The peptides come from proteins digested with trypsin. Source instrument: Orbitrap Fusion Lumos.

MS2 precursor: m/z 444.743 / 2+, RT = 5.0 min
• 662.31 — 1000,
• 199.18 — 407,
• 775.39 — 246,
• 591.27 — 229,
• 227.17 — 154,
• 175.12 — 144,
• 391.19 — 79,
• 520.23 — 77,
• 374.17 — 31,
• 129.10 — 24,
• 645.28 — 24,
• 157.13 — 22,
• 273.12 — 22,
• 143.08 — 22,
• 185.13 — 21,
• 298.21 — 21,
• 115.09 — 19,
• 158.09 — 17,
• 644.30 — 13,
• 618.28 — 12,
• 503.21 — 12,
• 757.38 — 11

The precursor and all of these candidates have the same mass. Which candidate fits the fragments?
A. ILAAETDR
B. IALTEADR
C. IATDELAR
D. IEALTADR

The answer is A. For the b and y ions, the match counts are 8 for A, 5 for B, 3 for C and 2 for D.

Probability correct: 99%
Peak identities: 115.09 [int AA-CO]; 143.08 [int AA]; 157.13 [int LA-CO]; 158.09 [y(1)-NH3]; 175.12 [y(1)]; 185.13 [int LA]; 199.18 [a(2)]; 227.17 [b(2)]; 273.12 [y(2)-NH3]; 298.21 [b(3)]; 374.17 [y(3)-NH3]; 391.19 [y(3)]; 503.21 [y(4)-NH3]; 520.23 [y(4)]; 591.27 [y(5)]; 644.30 [y(6)-H2O]; 645.28 [y(6)-NH3]; 662.31 [y(6)]; 757.38 [y(7)-H2O]; 775.39 [y(7)]